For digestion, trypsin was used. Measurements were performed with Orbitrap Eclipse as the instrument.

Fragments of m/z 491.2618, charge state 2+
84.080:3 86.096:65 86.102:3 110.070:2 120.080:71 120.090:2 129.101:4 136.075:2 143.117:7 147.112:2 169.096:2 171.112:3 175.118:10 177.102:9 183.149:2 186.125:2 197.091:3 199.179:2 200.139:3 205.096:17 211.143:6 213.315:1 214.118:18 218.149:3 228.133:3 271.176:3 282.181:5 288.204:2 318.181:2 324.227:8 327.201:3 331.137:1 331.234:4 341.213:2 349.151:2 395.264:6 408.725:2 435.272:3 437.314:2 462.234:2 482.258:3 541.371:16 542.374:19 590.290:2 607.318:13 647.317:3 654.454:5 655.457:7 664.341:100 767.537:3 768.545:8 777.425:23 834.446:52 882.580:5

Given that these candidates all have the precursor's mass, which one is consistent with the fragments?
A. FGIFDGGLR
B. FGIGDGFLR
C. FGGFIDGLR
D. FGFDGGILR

Choose B, FGIGDGFLR.

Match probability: 0.99
Fragment annotation: 175.118 = y1 | 288.204 = y2 | 435.272 = y3 | 607.318 = y5 | 664.341 = y6 | 777.425 = y7 | 834.446 = y8 | 205.096 = b2 | 318.181 = b3 | 271.176 = y2-NH3 | 590.290 = y5-NH3 | 647.317 = y6-NH3 | 408.725 = y8-H2O^2+ | 177.102 = a2 | 482.258 = prec-H2O^2+ | 143.117 = int GI-CO | 171.112 = int GI | 228.133 = int GIG | 86.096 = imm L/I | 120.080 = imm F